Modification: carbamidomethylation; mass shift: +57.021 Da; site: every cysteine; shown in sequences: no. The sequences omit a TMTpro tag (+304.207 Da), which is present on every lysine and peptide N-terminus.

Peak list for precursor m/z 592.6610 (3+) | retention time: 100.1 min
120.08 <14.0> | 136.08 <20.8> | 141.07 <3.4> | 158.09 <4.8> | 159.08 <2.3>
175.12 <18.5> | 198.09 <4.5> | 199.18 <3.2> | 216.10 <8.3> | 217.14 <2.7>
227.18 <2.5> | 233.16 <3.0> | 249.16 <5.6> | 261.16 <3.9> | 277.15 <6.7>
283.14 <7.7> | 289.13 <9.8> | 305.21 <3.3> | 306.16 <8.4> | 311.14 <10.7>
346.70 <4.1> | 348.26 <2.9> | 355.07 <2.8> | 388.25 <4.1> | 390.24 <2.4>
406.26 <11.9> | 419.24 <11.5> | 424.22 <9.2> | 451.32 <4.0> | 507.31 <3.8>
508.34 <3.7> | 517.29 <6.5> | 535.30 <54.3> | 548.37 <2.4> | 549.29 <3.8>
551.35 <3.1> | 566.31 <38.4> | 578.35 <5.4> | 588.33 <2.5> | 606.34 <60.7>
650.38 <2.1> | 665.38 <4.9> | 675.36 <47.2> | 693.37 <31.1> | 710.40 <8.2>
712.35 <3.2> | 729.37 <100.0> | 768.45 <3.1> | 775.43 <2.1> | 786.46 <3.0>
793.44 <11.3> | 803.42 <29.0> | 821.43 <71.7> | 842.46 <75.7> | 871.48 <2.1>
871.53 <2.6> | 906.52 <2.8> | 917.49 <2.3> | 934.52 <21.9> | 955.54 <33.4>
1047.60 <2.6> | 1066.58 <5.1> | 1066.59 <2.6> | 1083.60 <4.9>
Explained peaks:
175.12,y1 +R
306.16,y2 +M
419.24,y3 +L
566.31,y4 +F
729.37,y5 +Y
842.46,y6 +L
955.54,y7 +L
1083.60,y8 +Q
406.26,b1 +T
535.30,b2 +E
606.34,b3 +A
693.37,b4 +S
821.43,b5 +Q
934.52,b6 +L
1047.60,b7 +L
158.09,y1-17
289.13,y2-17
549.29,y4-17
712.35,y5-17
1066.58,y8-17
517.29,b2-18
588.33,b3-18
675.36,b4-18
803.42,b5-18
917.49,b6-17
507.31,a2
578.35,a3
665.38,a4
793.44,a5
906.52,a6
141.07,internal AS-18
159.08,internal AS
198.09,internal SQ-18
199.18,internal LL-28
216.10,internal SQ
227.18,internal LL
233.16,internal FL-28
249.16,internal LY-28
261.16,internal FL
277.15,internal LY
283.14,internal YF-28
311.14,internal YF
390.24,internal LLY
424.22,internal LYF
120.08,F immonium
136.08,Y immonium
305.21,intact tag
Peptide: TEASQLLYFLMR (confidence 0.99)
Calculated monoisotopic mass: 1774.9612 Da
Error: -0.0 ppm
Matched intensity: 94%
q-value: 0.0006
Source protein: Dedicator of cytokinesis protein 9 (Dock9, Q63603)
Species: Rattus norvegicus
Observed mass: 1774.961 Da
Stretches of unproven order: none

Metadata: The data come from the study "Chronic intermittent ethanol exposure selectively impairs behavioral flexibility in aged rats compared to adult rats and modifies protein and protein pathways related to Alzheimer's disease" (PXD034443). This one is from Rattus norvegicus. Conditions of this sample: material: hippocampus; time: aged (70 weeks old at start); tmt mix: ethanol gavage and water gavage rats; fraction: 19. Protease used: trypsin. The spectra were recorded on Q Exactive HF.